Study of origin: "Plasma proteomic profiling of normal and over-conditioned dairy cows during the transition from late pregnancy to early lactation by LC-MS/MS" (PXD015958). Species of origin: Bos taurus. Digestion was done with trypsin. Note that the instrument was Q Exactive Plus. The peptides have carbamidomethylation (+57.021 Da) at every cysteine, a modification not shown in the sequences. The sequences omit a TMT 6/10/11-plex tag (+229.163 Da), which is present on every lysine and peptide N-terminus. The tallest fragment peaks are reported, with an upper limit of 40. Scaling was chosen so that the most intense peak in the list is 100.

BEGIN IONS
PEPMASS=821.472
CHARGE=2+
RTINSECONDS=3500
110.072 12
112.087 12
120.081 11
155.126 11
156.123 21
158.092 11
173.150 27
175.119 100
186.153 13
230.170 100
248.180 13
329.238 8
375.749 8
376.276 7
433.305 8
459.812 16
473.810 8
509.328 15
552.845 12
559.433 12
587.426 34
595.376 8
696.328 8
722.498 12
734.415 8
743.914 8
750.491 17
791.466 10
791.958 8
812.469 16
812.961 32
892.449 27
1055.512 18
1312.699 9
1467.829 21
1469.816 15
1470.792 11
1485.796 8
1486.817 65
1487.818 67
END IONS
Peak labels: 112.087 imm R-NH3, 120.081 imm F, 158.092 y1-NH3, 175.119 y1, 230.170 whole tag, 509.328 b5++, 552.845 b6++, 559.433 a1, 587.426 b1, 696.328 y6, 722.498 a2, 734.415 b9++, 750.491 b2, 812.469 prec-H2O++, 812.961 prec-NH3++, 892.449 y8, 1055.512 y9, 1467.829 b9
Ranking:
1. KYPVASFTDR - secure
PTMs: only the fixed ones
Share of listed intensity explained: 56%
Observed mass: 1640.929 Da
Stretches of unproven order: P3-V4, F7-D9